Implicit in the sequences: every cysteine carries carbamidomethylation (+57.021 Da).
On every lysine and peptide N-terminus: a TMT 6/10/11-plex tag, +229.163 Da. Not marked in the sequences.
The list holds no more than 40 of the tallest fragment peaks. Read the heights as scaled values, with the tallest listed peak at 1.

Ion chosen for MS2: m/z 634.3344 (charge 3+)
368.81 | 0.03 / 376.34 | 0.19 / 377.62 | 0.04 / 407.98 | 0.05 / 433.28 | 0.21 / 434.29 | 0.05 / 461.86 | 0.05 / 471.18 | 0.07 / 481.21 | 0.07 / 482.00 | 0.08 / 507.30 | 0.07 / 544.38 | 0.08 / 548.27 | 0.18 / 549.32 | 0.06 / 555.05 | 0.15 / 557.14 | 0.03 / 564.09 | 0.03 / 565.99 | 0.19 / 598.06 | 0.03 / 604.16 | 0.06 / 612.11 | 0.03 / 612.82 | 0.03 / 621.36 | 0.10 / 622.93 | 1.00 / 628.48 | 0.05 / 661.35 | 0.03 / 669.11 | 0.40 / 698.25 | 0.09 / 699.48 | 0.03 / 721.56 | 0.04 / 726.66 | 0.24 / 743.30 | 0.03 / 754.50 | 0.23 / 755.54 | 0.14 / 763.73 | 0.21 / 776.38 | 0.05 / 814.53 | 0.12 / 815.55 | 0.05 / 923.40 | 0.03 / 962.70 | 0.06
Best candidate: LAEEAAFGDFNMK
Conf.: firm
Modifications: only the fixed ones; Chemical formula: C80[13C]8H135N17[15N]2O25S; Calculated mass: 1899.9806 Da; Precursor mass error: +0.4 ppm; Observed mass: 1899.981 Da; Order taken from the database: L1-A5, F7-F10
Peak identities: y1 = 376.34; b6²⁺ = 407.98; y2 = 507.30; y7²⁺ = 544.38; y3 = 621.36; b11²⁺ = 698.25; b5 = 743.30; b12-H2O²⁺ = 754.50; b12²⁺ = 763.73; b6 = 814.53; b6 M+1 = 815.55

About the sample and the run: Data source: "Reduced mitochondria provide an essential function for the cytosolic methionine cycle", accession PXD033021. The biological material was derived from Paratrimastix pyriformis. Sample conditions: material: cells; tmt channels: differential centrifugation subcellular fractions (LOPIT). Digestion was done with trypsin. Spectra were recorded on Orbitrap Fusion using CID fragmentation. Fragment tolerance: 0.5 m/z.